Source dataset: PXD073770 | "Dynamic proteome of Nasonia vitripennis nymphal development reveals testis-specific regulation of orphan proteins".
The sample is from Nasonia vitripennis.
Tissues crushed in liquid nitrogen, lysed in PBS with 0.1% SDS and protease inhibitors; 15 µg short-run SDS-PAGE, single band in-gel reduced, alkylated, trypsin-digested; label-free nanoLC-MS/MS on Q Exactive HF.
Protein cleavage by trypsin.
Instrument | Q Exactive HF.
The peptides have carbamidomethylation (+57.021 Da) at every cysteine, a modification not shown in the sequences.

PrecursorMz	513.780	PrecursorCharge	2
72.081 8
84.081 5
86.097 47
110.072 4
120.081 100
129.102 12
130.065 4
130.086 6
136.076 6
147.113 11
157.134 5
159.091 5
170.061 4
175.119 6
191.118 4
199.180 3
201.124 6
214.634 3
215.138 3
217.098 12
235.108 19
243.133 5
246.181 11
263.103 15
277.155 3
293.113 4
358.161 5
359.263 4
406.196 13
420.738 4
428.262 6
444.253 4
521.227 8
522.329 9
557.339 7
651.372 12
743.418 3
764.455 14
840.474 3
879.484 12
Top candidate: FDIEYIVK
Conf.: 99%
Modifications: none
Share of listed intensity explained: 80%
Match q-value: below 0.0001
Order not shown by the fragments: none
Peak annotations: 147.11: y1; 246.18: y2; 359.26: y3; 522.33: y4; 651.37: y5; 764.46: y6; 879.48: y7; 263.10: b2; 129.10: y1-H2O; 130.09: y1-NH3; 235.11: a2; 215.14: int(IE-CO); 243.13: int(IE); 277.16: int(YI); 293.11: int(EY); 358.16: int(DIE); 406.20: int(IEY); 521.23: int(DIEY); 72.08: V immonium; 84.08: K-NH3 immonium; 86.10: L/I immonium; 120.08: F immonium; 136.08: Y immonium
Probably co-isolated: WPWITPAR (2+), giving 175.12: y1; 444.25: y4; 557.34: y5; 743.42: y6; 840.47: y7